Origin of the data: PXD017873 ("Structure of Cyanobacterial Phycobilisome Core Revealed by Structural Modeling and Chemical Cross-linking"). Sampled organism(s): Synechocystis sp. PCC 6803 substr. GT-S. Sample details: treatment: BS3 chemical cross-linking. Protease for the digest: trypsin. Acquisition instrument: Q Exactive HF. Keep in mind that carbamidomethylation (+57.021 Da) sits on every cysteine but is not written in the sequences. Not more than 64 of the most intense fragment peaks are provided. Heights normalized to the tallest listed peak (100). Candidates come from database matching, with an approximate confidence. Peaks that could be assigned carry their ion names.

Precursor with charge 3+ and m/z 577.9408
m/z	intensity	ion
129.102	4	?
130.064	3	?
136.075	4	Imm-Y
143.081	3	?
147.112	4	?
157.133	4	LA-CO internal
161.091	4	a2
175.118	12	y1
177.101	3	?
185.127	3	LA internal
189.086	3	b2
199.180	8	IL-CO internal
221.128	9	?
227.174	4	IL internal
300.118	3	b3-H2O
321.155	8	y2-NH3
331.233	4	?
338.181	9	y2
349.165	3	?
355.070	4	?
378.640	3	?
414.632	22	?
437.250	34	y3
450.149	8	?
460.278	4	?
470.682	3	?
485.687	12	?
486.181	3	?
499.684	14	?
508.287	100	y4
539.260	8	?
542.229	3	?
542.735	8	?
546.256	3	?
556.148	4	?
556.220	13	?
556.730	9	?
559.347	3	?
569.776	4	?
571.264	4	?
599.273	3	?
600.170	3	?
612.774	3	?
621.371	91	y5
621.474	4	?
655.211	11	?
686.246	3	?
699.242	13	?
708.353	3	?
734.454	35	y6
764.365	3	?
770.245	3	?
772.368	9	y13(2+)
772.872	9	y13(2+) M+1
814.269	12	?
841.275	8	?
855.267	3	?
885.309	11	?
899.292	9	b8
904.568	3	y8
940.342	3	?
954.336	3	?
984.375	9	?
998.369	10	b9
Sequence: STEEEVDAVILAVYR, carrying a calcium ion in place of two protons (+37.947 Da) at an undetermined site
ID confidence: fairly high, 90%
Taxon: Synechocystis sp.